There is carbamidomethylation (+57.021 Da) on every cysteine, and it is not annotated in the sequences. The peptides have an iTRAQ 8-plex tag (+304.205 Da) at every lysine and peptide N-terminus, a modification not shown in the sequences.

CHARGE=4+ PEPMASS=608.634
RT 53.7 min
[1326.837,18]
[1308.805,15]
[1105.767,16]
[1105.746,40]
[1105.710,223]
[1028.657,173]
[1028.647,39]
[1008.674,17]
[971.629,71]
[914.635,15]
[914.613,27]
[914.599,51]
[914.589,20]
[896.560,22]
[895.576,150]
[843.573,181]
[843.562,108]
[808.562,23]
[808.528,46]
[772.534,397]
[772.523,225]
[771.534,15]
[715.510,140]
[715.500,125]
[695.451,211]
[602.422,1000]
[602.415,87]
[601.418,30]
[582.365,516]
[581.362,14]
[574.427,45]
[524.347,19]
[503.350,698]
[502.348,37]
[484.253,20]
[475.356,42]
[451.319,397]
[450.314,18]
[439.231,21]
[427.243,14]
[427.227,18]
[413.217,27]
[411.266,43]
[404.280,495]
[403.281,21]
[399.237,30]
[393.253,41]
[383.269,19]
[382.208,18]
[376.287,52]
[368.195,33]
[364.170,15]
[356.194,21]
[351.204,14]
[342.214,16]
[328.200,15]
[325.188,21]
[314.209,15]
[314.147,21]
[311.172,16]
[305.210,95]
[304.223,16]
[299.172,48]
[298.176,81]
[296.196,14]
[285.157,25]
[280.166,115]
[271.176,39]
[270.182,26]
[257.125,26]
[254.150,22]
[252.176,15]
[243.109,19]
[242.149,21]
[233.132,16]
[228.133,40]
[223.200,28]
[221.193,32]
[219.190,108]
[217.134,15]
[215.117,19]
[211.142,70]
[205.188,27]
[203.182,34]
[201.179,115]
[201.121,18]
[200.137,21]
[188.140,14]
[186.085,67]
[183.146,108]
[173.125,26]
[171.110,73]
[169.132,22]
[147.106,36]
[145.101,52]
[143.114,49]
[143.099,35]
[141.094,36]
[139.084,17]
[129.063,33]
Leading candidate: VVVLGAAGGIGQPLSLLMK
Posterior probability: 99%
Could also be: none in contention
Mods: only the fixed ones
Calculated monoisotopic mass: 2430.4857 Da
Backbone bonds with an ion: 15 of 18
Annotated peaks: 503.350 = b2, 582.365 = y2, 404.280 = b1, 451.319 = y1, 772.523 = b5, 1105.710 = y7, 695.451 = y3, 895.576 = y5, 715.500 = b4, 280.166 = int PLS-H2O, 843.562 = b6, 602.415 = b3, 298.176 = int PLS, 971.629 = b8, 376.287 = a1, 914.599 = b7, 299.172 = int IGQ, 808.528 = y4, 574.427 = a3, 475.356 = a2, 228.133 = int GGI, 1028.647 = b9, 270.182 = int VLG, 257.125 = int GAAG, 285.157 = int GGIG, 242.149 = int LGA, 356.194 = int GIGQ, 524.347 = int PLSLL, 1308.805 = b12-H2O, 314.209 = int LSL, 296.196 = int LSL-H2O

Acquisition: The biological material was derived from Arachis hypogaea. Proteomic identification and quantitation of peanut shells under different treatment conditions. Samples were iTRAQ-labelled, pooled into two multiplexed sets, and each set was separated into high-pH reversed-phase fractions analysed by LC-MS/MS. The sample: run type: fraction series; material: shell; extract: high-pH reversed-phase peptide fraction; itraq channels: mixed treatment conditions. Digestion enzyme: trypsin. These spectra were measured on TripleTOF 5600.